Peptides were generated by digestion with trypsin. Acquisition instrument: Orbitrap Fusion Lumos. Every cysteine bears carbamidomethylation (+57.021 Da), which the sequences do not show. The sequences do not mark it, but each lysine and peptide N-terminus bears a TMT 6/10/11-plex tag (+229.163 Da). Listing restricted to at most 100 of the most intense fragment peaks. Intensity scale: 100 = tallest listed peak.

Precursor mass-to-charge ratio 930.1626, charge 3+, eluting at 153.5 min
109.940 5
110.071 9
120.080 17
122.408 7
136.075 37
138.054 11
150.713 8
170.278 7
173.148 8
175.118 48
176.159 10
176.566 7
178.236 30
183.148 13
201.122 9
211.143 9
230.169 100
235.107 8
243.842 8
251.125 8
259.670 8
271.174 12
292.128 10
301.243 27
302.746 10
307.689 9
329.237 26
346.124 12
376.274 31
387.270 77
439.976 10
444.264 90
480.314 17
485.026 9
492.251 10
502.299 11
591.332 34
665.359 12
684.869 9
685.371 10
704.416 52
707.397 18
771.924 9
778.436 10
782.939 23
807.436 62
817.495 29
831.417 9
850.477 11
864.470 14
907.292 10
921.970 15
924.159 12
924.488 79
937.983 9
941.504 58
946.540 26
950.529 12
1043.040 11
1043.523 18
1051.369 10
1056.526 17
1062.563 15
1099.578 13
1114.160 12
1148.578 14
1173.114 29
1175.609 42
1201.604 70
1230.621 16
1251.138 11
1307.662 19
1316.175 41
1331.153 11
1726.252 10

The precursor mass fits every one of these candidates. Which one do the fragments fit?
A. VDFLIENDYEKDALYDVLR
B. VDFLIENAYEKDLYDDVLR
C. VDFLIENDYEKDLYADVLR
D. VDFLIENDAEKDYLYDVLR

VDFLIENDAEKDYLYDVLR, choice D.

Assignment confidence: firm
Ions assigned:
tag ion: 230.169
b2: 444.264
b12++: 924.488
y3: 387.270
b16++: 1201.604
y11++: 807.436
y7: 941.504
b4: 704.416
y1: 175.118
b8: 1175.609
immonium Y: 136.075
b3: 591.332
y17++: 1173.114
b5: 817.495
a1: 301.243
b6: 946.540
b1: 329.237
y9++: 707.397
y8: 1056.526
immonium F: 120.080
y18++: 1230.621
b14++: 1062.563
y13++: 921.970
y16++: 1099.578
y5: 665.359
y2-NH3: 271.174
p-H2O+++: 924.159
b17++: 1251.138
y4: 502.299
y15++: 1043.040
y6: 778.436
y10++: 771.924